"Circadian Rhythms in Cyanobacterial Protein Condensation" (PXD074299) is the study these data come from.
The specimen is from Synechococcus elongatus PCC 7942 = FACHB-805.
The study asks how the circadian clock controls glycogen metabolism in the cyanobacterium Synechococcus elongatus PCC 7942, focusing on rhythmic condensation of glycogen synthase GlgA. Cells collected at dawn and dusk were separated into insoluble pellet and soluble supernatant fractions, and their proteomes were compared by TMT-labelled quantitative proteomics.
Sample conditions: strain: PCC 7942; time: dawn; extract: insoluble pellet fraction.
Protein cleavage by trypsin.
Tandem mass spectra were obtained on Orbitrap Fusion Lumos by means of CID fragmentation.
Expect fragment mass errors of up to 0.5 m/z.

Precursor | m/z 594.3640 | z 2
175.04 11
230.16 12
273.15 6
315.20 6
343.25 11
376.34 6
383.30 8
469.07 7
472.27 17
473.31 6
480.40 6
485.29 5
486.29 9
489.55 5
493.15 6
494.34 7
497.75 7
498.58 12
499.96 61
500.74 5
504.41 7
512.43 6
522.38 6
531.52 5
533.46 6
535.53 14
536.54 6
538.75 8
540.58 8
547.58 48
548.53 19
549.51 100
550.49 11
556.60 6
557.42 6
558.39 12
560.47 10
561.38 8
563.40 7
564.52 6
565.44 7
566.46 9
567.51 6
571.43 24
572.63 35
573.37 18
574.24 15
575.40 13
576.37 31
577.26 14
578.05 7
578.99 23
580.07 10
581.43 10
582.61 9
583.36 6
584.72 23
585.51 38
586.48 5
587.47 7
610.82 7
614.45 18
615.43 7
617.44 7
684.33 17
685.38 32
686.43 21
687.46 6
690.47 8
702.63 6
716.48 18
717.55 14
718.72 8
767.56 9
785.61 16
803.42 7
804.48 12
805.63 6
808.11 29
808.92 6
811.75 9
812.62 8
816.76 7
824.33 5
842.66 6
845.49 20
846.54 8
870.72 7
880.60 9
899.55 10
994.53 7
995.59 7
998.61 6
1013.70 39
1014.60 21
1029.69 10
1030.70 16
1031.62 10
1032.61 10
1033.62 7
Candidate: (tmt)-IEVLTIDR (99%)
Mods: a TMT 6/10/11-plex tag on the N-terminus; Monoisotopic mass: 1186.7124 Da; Error: +0.9 ppm; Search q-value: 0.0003; Order not shown by the fragments: I6-D7
Ion assignments: 175.04 y1 | 273.15 y2-17 | 315.20 a1 | 343.25 b1 | 472.27 b2 | 473.31 b2 isotope | 486.29 y4-18 | 504.41 y4 | 571.43 b3 | 585.51 precursor-18^2 | 617.44 y5 | 684.33 b4 | 716.48 y6 | 767.56 b5-18 | 785.61 b5 | 845.49 y7 | 846.54 y7 isotope | 880.60 b6-18 | 995.59 b7-18 | 1013.70 b7 | 1014.60 b7 isotope